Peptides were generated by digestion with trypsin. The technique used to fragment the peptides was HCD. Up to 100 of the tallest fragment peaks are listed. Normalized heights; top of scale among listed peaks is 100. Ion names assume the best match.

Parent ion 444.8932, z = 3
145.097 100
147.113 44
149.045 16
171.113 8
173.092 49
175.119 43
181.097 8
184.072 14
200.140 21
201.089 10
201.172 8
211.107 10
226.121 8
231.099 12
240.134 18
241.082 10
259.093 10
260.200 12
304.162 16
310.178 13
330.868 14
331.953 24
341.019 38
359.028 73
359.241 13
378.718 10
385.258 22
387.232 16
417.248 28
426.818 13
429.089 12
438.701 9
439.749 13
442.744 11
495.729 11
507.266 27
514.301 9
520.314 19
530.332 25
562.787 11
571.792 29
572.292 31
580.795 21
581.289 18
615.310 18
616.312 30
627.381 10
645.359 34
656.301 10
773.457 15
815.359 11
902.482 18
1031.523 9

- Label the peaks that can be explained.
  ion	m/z
a2	145.10
b2	173.09
y1	175.12
int AE	201.09
int EE-CO	231.10
int EE-H2O	241.08
int EE	259.09
y2	304.16
y6-NH3 2+	378.72
y6 2+	387.23
y3	417.25
y7-H2O 2+	442.74
y8-H2O 2+	507.27
y4	530.33
y9-H2O 2+	571.79
y9-H2O 2+ M+1	572.29
y9 2+	580.80
y10 2+	616.31
y5	645.36
y6	773.46

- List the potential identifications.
  TAEEEKDILER
P(correct): 99%

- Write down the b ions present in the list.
  b2.

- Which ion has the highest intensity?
  m/z 145.097 is a2: the first 2 residues (TA), charge 1+, minus CO.